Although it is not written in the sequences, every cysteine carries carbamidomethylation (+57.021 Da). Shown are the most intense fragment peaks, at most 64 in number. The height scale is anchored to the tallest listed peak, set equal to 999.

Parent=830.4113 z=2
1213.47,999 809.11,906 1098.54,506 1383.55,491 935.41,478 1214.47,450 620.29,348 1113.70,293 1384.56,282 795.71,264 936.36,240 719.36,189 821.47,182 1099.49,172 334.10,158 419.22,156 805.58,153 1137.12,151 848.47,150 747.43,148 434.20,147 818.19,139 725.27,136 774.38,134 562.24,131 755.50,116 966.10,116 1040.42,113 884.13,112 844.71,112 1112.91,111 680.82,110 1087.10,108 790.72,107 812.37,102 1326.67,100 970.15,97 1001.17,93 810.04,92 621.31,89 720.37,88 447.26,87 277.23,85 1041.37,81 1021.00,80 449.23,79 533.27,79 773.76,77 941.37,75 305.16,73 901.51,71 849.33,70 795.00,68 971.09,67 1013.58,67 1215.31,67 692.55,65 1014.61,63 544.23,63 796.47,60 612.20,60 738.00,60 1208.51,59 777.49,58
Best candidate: LYGIDYSEVSVEASK (confidence 99%)
Precursor mass error: +2.5 ppm
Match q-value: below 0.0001
Order taken from the database: A13-K15
Peak identities: 1213.47: y_11; 1098.54: y_10; 1383.55: y_13; 935.41: y_9; 1214.47: y_11 M+1; 620.29: y_6; 1384.56: y_13 M+1; 936.36: y_9 M+1; 719.36: y_7; 821.47: precursor-H2O²⁺; 1099.49: y_10 M+1; 334.10: b_3; 419.22: a_4; 848.47: y_8; 434.20: y_4; 725.27: b_6; 562.24: b_5; 1040.42: b_9; 812.37: b_7; 1326.67: y_12; 621.31: y_6 M+1; 720.37: y_7 M+1; 447.26: b_4; 277.23: b_2; 1041.37: b_9 M+1; 533.27: y_5; 773.76: y_14²⁺; 941.37: b_8; 305.16: y_3; 849.33: y_8 M+1; 692.55: y_13²⁺; 544.23: b_5-H2O; 1208.51: b_11-H2O

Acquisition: The sample was prepared from Eubacterium limosum. Conditions of this sample: strain: ATCC 8486; genome: CP019962.1; material: cells; treatment: gamma-butyrobetaine as growth substrate; dose: 50 mM; medium: defined anaerobic low salt medium. Enzyme used for proteolysis: trypsin. Instrument: Orbitrap Fusion. Expect fragment mass errors of up to 0.5 m/z.